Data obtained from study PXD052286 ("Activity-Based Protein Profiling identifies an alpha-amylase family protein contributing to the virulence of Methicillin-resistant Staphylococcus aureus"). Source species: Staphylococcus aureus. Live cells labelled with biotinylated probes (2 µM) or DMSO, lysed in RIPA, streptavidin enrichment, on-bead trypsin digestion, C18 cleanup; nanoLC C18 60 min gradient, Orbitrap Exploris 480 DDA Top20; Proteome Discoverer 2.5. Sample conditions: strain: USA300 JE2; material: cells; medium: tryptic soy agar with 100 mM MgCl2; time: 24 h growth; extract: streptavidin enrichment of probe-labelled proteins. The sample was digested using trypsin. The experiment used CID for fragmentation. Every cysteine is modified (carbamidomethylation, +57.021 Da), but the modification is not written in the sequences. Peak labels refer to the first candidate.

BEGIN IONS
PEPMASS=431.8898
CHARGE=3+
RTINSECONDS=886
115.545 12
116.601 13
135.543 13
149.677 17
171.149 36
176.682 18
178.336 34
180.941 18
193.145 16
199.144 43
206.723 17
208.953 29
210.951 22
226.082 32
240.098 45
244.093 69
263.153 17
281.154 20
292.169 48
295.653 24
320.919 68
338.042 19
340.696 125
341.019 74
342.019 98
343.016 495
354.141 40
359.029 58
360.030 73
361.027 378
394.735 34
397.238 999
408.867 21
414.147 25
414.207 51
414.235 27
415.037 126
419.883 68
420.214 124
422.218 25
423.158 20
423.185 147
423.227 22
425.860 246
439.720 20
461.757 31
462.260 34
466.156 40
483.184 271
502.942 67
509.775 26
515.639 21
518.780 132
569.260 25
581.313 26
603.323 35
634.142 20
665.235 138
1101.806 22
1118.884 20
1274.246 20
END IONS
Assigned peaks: [(292.17, "y5++"), (340.70, "y6++"), (397.24, "y7++"), (461.76, "y8++"), (518.78, "y9++"), (509.78, "y9-H2O++"), (240.10, "b2-H2O"), (354.14, "b3-H2O"), (483.18, "b4-H2O"), (462.26, "y8++ isotope")]
Proposed peptide: EQNELPHGTIR
Match confidence: very high, 99%
Formula: C54H88N18O19
Calculated monoisotopic mass: 1292.6473 Da
Error: +0.2 ppm
Bond coverage: 5 of 10
Order not fixed by the main ion series: E1-Q2, H7-R11